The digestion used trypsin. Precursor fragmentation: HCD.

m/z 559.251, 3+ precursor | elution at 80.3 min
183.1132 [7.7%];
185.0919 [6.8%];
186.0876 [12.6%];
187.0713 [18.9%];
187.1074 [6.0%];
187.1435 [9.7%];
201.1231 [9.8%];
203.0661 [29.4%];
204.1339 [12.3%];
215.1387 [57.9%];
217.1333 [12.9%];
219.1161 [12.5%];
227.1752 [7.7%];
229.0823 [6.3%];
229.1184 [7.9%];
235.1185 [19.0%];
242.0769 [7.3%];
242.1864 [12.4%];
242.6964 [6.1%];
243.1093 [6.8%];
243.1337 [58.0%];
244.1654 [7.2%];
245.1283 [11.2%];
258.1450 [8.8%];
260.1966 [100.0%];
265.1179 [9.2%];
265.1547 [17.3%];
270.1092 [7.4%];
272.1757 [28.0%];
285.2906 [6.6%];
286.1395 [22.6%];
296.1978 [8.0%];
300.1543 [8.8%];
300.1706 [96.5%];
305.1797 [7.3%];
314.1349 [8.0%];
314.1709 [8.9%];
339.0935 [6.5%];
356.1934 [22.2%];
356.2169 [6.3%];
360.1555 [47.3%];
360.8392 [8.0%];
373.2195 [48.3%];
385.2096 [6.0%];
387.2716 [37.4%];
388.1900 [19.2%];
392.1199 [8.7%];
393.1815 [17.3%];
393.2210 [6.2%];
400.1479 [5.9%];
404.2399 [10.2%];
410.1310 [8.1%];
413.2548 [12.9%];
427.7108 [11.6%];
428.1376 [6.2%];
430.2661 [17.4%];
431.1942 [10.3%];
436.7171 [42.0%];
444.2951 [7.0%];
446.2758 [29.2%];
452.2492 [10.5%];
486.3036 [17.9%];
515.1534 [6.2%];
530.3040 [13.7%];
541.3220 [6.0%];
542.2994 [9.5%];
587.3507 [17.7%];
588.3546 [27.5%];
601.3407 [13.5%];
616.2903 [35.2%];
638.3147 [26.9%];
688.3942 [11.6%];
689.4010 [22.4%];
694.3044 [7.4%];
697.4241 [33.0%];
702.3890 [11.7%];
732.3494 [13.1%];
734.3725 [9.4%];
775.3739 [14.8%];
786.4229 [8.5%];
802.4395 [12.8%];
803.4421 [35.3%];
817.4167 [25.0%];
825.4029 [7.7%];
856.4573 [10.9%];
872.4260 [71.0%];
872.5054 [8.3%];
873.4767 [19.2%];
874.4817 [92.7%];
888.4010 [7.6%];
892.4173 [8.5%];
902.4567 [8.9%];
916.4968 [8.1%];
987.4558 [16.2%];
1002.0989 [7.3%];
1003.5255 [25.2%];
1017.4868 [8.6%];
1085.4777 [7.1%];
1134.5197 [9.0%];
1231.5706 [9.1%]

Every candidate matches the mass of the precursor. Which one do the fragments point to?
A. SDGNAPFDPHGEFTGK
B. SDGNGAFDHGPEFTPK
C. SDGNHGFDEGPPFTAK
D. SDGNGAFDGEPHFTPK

A = SDGNAPFDPHGEFTGK. How many b and y ions match? 13 for A, 2 for B, 1 for C and 2 for D.

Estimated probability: 0.99
Peak labels: y2 = 204.1339, y3 = 305.1797, y4 = 452.2492, y6 = 638.3147, y7 = 775.3739, y7(2+) = 388.1900, y8 = 872.4260, y8(2+) = 436.7171, y9 = 987.4558, y10 = 1134.5197, y11 = 1231.5706, y11(2+) = 616.2903, b2 = 203.0661, y2-NH3 = 187.1074, y8-H2O(2+) = 427.7108, b3-H2O = 242.0769, b5-NH3 = 428.1376